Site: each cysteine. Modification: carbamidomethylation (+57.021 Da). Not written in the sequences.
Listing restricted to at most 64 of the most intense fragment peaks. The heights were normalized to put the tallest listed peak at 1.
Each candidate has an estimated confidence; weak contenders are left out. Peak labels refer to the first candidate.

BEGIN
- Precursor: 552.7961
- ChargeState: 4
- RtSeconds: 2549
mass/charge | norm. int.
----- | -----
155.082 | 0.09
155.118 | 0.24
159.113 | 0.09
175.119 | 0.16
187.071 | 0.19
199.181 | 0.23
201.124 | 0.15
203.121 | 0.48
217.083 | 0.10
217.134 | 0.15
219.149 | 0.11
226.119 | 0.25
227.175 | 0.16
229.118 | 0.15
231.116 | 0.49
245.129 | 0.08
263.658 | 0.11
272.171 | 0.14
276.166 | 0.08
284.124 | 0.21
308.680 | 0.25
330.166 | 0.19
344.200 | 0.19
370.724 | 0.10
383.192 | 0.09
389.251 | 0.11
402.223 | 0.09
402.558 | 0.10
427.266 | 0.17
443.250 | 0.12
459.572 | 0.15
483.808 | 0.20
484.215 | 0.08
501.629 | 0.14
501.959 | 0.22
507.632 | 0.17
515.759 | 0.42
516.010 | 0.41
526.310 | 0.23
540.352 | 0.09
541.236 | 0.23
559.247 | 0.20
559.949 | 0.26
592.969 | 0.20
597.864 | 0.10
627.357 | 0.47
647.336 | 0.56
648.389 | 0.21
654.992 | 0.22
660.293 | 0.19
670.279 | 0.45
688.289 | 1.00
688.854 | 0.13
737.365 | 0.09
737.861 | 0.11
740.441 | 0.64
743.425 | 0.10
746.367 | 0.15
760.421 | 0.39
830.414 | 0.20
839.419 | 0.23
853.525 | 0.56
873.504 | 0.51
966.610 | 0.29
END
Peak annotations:
y1+ 175.12
b2+ 217.08
y4++ 263.66
y2+ 276.17
int GEP 284.12
int TDI 330.17
y6++ 370.72
y3+ 389.25
y7++ 427.27
int TDII 443.25
y8++ 483.81
b4-H2O+ 484.22
y13+++ 507.63
y4+ 526.31
y9++ 540.35
b5-H2O+ 541.24
b5+ 559.25
y10++ 597.86
y5+ 627.36
y11++ 648.39
a6+ 660.29
b6-H2O+ 670.28
b6+ 688.29
y6+ 740.44
y7+ 853.53
y8+ 966.61
Proposed sequence: ESREGEPQTDIIILTHITR
Assignment confidence: almost certain
Mods: none | Monoisotopic mass: 2207.1546 Da | Bonds covered: 14 of 18 | Species: Cupriavidus necator | Neutral mass: 2207.155 Da | Residues the ladder does not order: E1-S2, R3-G5, P7-Q8

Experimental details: The material is from Cupriavidus necator H16. Sample conditions: strain: H16 (DSM 428); genome: GCA_000009285.2; material: whole cells; setting: chemostat steady state; medium: minimal medium, ammonium limitation (fructose carbon source); dilution rate: 0.20 per hour. Protease: trypsin. Instrument: Q Exactive HF, HCD.